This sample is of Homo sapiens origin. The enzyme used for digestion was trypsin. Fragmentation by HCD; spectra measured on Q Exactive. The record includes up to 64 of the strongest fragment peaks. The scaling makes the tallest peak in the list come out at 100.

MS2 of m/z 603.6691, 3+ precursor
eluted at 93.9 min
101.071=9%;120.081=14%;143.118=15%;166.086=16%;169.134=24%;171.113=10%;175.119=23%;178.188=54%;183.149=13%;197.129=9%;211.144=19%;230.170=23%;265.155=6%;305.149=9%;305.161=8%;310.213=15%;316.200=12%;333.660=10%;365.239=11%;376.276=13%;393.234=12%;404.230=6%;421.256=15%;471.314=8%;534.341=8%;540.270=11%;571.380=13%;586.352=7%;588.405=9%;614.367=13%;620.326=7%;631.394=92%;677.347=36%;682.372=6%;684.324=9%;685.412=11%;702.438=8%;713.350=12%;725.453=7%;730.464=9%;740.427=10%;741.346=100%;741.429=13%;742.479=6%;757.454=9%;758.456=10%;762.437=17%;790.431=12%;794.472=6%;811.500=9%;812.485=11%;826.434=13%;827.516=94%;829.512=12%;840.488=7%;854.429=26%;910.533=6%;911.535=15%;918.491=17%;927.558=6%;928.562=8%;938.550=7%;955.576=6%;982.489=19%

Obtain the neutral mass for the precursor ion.
It is 1807.985 Da, since (m/z − 1.00728) × 3 gives that value.

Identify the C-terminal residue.
Arginine, i.e. R.

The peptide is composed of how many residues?
Residues: 14.

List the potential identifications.
* (tmt)-YM(ox)SGGLQPVPIVFR [0.99]

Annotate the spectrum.
b5 at 741.346 | y7 at 827.516 | y5 at 631.394 | b5-CH4SO at 677.347 | b6 at 854.429 | int(PV-CO) at 169.134 | y1 at 175.119 | intact tag at 230.170 | b7 at 982.489 | int(PI) at 211.144 | b7-CH4SO at 918.491 | int(GL-CO) at 143.118 | y3 at 421.256 | int(VPI) at 310.213 | imm. F at 120.081 | a6 at 826.434 | y5-NH3 at 614.367 | int(PI-CO) at 183.149 | b1 at 393.234 | y5(2+) at 316.200 | b6-CH4SO at 790.431 | a5 at 713.350 | b2 at 540.270 | a1 at 365.239 | int(GL) at 171.113 | int(PV) at 197.129 | y6 at 730.464 | b4 at 684.324 | imm. Q at 101.071 | y2-NH3 at 305.161 | y4 at 534.341 | b4-CH4SO at 620.326 | y8-NH3 at 938.550 | y8 at 955.576 | y3-NH3 at 404.230

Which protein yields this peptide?
Pyruvate dehydrogenase E1 component subunit beta, mitochondrial (PDHB, P11177), residues 132 to 145.

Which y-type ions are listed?
y1, y3, y4, y5, y6, y7 and y8.

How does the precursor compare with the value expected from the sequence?
The calculated m/z equals 603.6692; accordingly, the error equals -0.2 ppm.